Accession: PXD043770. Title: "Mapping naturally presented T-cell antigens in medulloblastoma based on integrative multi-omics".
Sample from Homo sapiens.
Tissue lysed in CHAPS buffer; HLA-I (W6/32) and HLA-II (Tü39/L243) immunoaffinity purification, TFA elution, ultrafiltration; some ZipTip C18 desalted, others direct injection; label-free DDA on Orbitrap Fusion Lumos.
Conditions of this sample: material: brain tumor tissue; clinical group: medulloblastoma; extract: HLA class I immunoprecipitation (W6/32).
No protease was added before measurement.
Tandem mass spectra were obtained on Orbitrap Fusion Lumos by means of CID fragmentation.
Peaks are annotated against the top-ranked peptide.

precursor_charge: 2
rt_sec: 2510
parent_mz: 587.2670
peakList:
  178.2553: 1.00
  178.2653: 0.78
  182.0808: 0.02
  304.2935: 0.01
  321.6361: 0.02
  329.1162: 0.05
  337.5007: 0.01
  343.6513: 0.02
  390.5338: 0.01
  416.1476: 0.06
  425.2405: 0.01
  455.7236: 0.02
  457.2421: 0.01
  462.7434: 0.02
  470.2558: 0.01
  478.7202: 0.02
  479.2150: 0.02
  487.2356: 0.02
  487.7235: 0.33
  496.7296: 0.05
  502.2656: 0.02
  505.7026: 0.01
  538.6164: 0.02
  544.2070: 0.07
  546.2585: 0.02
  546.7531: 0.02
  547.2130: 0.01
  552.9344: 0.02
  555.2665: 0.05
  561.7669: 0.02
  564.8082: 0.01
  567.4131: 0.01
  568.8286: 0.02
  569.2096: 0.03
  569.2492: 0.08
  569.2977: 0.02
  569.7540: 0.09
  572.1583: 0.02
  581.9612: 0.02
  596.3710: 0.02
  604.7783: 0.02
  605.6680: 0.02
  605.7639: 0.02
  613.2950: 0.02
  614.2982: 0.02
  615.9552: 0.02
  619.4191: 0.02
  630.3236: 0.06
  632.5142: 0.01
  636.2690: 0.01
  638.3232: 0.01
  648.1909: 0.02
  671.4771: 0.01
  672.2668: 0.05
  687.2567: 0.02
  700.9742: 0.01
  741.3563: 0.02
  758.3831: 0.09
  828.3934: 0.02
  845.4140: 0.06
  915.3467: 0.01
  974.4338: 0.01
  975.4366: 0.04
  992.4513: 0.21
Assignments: y1 (182.0808), y2 (329.1162), y3 (416.1476), y4 (544.2070), y5 (672.2668), b4 (502.2656), b5 (630.3236), b6 (758.3831), b7 (845.4140), b8 (992.4513), b5-17 (613.2950), b6-17 (741.3563), b7-17 (828.3934), b8-18 (974.4338), parent-64^2 (555.2665), internal IQQS (457.2421)
Candidate: QPYIQQSM[Oxidation]Y
How sure: 0.99
Could also be: -
Modifications: oxidation on M8
Formula: C52H76N12O17S
Monoisotopic mass: 1172.5172 Da
Mass error: +1.9 ppm
Intensity explained: 21%
Bond coverage: 5 of 8
Source protein: Zinc finger MIZ domain-containing protein 1 (ZMIZ1, Q9ULJ6)
Position in protein: 231-239
Observed mass: 1172.519 Da